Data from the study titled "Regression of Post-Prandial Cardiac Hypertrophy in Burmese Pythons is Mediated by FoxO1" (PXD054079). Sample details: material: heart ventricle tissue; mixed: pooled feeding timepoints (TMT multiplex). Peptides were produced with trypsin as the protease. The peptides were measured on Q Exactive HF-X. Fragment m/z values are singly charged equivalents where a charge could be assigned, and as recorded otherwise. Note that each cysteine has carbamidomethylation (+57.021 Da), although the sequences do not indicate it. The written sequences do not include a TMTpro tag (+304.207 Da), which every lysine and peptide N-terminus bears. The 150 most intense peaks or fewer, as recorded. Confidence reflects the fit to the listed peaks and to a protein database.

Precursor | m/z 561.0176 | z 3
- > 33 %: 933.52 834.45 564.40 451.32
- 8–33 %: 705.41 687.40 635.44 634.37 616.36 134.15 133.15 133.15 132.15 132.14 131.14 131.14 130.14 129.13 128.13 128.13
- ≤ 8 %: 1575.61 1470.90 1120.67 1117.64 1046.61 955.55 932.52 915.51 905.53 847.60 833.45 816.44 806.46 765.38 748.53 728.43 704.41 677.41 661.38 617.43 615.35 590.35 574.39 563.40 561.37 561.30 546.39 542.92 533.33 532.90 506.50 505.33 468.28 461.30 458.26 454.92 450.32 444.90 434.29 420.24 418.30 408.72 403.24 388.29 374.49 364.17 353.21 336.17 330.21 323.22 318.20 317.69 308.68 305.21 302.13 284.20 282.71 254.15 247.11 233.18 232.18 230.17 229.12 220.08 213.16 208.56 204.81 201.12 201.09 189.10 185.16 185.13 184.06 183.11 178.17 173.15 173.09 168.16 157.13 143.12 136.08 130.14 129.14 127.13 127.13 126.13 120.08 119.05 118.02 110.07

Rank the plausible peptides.
DLTAEVLALK
Conf.: very strong

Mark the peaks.
reporter at 126.13, reporter at 127.13, reporter at 127.13, reporter at 128.13, reporter at 128.13, reporter at 129.13, reporter at 129.14, reporter at 130.14, reporter at 130.14, reporter at 131.14, reporter at 131.14, reporter at 132.14, reporter at 132.15, reporter at 133.15, reporter at 133.15, reporter at 134.15, LA-CO internal at 157.13, TA internal at 173.09, LA internal at 185.13, VL-CO internal at 185.16, AE internal at 201.09, EV-CO internal at 201.12, VL internal at 213.16, EV internal at 229.12, y2^2 at 282.71, VLA internal at 284.20, TAE internal at 302.13, tag ion at 305.21, b1 at 420.24, y1-NH3 at 434.29, y1 at 451.32, a2 at 505.33, b2 at 533.33, y2-H2O at 546.39, y2 at 564.40, b3-H2O at 616.36, y3-H2O at 617.43, b3 at 634.37, y3 at 635.44, a4 at 677.41, b4-H2O at 687.40, b4 at 705.41, y4 at 748.53, a5 at 806.46, b5-H2O at 816.44, b5 at 834.45, y5 at 847.60, a6 at 905.53, b6-H2O at 915.51, b6 at 933.52, b7 at 1046.61, b8 at 1117.64

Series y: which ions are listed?
y1, y2, y3, y4 and y5.